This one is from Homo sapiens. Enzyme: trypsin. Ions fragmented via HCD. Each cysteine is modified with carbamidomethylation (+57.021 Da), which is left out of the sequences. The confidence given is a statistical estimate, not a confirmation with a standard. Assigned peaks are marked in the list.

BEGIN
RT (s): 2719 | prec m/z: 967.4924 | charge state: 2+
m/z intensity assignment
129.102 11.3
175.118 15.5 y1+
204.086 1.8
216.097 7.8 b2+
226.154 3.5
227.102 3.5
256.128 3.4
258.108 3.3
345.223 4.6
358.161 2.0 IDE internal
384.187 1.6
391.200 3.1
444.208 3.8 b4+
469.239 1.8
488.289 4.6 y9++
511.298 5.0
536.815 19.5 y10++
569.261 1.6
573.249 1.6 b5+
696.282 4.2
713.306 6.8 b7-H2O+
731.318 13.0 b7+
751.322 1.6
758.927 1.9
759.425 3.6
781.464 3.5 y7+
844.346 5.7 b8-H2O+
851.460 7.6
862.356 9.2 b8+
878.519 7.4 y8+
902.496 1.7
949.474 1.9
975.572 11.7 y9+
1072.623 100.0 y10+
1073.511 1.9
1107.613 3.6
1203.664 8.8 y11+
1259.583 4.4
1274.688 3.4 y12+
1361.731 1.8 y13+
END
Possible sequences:
1. TNIDESAMPPPPPQGVKR [secure]
PTMs: none | Share of listed intensity explained: 75% | Cleavages seen: 10 of 17 | Source protein: Double-strand-break repair protein rad21 homolog (RAD21, O60216) | Taxon: Homo sapiens | Measured neutral mass: 1932.970 Da